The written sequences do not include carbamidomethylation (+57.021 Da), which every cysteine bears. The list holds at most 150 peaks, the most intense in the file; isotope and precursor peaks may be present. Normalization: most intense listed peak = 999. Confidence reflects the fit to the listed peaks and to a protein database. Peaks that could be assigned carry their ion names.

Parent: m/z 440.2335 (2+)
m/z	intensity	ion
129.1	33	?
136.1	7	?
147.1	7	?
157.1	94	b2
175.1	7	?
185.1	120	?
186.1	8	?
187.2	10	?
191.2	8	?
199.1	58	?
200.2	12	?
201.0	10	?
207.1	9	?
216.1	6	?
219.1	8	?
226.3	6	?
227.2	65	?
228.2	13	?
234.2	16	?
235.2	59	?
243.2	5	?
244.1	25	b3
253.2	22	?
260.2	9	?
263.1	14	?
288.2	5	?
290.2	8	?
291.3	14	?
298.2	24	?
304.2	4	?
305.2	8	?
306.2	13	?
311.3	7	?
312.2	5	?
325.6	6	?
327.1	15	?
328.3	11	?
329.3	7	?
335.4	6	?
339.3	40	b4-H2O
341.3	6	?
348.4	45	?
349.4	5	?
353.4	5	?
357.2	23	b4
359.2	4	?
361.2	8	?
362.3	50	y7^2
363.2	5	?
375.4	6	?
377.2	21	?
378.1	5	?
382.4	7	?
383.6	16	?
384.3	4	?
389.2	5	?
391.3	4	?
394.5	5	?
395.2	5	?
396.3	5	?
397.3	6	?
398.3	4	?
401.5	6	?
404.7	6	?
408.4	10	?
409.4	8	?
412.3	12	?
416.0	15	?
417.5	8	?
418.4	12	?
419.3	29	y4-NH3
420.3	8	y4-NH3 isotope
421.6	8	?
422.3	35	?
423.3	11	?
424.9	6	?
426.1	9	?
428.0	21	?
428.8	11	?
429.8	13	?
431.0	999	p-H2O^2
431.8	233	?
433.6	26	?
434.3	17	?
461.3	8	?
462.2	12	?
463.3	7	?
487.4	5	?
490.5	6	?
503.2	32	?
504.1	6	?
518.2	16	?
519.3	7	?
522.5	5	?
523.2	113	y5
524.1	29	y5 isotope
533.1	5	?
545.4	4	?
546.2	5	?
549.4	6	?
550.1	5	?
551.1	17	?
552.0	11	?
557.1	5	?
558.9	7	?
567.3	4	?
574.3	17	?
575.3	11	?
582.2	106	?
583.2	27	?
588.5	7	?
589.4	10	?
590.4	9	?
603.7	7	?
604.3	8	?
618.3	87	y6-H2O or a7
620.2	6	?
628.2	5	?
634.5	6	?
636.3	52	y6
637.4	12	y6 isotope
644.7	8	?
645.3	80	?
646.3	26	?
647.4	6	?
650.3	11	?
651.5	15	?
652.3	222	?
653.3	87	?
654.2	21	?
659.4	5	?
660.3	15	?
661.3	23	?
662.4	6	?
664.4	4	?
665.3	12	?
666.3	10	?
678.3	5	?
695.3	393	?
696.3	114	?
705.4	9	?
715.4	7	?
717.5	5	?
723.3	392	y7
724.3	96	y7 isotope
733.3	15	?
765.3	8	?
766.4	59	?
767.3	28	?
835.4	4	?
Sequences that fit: {"GVSISMASK": 0.99}
PTMs: none | Monoisotopic mass: 878.4532 Da | Error: -0.8 ppm | Intensity explained: 42% | Backbone bonds with an ion: 3 of 8

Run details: Biological source: Magallana gigas. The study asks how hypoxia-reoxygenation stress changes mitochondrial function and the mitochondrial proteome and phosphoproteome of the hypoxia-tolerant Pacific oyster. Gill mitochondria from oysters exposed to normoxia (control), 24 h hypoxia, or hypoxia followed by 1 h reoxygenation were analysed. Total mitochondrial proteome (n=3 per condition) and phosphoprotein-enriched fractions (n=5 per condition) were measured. Recorded for this sample: material: gill mitochondria; extract: phosphoprotein-enriched mitochondrial proteins. Digest: trypsin. Method used for fragmentation: CID. Low-resolution MS/MS; allow 0.5 m/z on fragment masses.